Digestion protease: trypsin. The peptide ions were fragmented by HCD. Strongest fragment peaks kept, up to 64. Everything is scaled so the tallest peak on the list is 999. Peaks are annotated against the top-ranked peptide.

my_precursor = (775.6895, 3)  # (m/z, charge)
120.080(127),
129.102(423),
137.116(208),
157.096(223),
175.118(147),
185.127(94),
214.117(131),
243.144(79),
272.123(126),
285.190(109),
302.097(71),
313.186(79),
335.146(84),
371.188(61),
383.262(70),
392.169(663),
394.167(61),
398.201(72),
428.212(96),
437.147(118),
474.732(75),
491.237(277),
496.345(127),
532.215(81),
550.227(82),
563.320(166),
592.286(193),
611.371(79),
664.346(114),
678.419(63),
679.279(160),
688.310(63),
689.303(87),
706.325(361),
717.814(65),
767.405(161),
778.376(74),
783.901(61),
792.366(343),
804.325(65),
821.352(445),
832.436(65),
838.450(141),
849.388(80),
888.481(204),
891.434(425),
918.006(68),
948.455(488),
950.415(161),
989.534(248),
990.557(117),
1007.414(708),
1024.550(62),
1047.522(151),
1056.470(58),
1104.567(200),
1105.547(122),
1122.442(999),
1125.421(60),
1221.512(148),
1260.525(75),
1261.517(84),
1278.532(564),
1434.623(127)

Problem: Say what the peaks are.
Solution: immonium F (120.080), int. VG-CO (129.102), int. VG (157.096), y1 (175.118), int. GVG (214.117), b2 (243.144), int. GVD (272.123), int. DGE (302.097), int. VGVG (313.186), y2 (335.146), int. VGVD (371.188), y3 (392.169), int. C[Carbamidomethyl]EF (437.147), b8^2 (474.732), y4 (491.237), b4 (532.215), int. C[Carbamidomethyl]EFL (550.227), y5 (592.286), b5 (679.279), y6-H2O (688.310), y13^2 (689.303), y6 (706.325), y14^2 (717.814), b6 (792.366), y7-NH3 (804.325), y7 (821.352), b7 (891.434), b8 (948.455), y9 (1007.414), b9 (1047.522), y10 (1122.442), y11 (1221.512), y12-H2O (1260.525), y12 (1278.532), y14 (1434.623)

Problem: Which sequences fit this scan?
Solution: NKC[Carbamidomethyl]EFLVGVGVDGEDNTVGC[Carbamidomethyl]R - 0.99

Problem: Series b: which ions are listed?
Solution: b2, b4, b5, b6, b7, b8 and b9.

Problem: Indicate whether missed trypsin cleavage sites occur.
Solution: 1, after K2.